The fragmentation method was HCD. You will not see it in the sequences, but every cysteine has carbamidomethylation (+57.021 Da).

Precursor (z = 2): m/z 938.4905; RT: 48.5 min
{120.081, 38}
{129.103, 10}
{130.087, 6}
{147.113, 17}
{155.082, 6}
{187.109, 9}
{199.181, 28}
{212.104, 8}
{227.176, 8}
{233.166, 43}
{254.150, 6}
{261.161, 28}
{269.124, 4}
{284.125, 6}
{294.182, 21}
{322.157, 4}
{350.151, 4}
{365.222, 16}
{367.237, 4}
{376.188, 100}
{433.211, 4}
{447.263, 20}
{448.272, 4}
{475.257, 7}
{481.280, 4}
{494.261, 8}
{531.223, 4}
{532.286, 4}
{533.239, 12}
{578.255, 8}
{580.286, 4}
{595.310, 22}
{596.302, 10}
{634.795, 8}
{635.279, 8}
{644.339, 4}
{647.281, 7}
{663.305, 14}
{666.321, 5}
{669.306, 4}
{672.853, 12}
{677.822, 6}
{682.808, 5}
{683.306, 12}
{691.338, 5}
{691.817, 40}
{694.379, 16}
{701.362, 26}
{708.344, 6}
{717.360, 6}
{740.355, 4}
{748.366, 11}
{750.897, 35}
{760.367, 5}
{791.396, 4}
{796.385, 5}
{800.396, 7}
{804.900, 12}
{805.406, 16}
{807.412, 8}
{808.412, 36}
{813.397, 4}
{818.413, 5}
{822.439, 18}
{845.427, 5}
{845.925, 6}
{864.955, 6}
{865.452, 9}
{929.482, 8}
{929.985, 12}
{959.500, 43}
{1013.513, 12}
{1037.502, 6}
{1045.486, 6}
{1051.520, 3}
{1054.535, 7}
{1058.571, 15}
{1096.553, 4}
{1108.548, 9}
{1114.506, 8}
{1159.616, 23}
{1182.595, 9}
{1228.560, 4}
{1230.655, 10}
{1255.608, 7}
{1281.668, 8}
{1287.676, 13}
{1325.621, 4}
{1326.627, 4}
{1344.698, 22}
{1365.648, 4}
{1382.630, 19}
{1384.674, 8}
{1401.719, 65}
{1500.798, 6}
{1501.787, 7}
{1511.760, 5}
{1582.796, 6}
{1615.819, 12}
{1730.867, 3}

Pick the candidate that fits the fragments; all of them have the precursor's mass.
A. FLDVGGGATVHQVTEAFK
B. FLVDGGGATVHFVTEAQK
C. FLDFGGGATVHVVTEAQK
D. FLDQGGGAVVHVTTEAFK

Which one? A, FLDVGGGATVHQVTEAFK. Counting the matched b and y ions gives 32 for A, 21 for B, 12 for C and 16 for D.

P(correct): 99%
Annotation: 147.113: y1, 294.182: y2, 365.222: y3, 494.261: y4, 595.310: y5, 694.379: y6, 822.439: y7, 959.500: y8, 1058.571: y9, 1159.616: y10, 1230.655: y11, 1287.676: y12, 644.339: y12^2, 1344.698: y13, 672.853: y13^2, 1401.719: y14, 701.362: y14^2, 1500.798: y15, 750.897: y15^2, 1615.819: y16, 808.412: y16^2, 864.955: y17^2, 261.161: b2, 376.188: b3, 475.257: b4, 717.360: b8, 818.413: b9, 1054.535: b11, 1182.595: b12, 1281.668: b13, 1511.760: b15, 1582.796: b16, 129.103: y1-H2O, 130.087: y1-NH3, 805.406: y7-NH3, 800.396: b9-H2O, 233.166: a2, 447.263: a4, 929.482: parent-H2O^2, 120.081: F immonium, 865.452: y17^2+i, 929.985: parent-H2O^2+i